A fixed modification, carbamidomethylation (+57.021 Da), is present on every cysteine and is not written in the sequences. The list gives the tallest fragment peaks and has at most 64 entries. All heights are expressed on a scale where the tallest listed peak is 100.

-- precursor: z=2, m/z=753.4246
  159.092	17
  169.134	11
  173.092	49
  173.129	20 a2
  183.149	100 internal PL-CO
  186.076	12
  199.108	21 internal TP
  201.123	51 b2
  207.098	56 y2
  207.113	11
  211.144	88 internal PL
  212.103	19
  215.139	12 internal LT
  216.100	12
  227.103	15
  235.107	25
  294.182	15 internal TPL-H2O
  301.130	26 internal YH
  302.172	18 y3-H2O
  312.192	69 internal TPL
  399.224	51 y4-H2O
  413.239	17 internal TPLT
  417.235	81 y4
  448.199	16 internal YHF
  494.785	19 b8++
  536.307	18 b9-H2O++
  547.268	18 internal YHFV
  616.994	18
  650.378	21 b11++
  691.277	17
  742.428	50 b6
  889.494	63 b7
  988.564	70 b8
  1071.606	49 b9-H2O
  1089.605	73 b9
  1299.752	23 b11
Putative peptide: LSLKYHFVTPLTS
Estimated confidence: very strong
Chemical formula: C72H112N16O19; Share of listed intensity explained: 84%; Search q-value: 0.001; Taxon: Mus musculus

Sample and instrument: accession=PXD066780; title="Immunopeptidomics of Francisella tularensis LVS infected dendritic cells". Protease digestion: not performed. Measured on Q Exactive.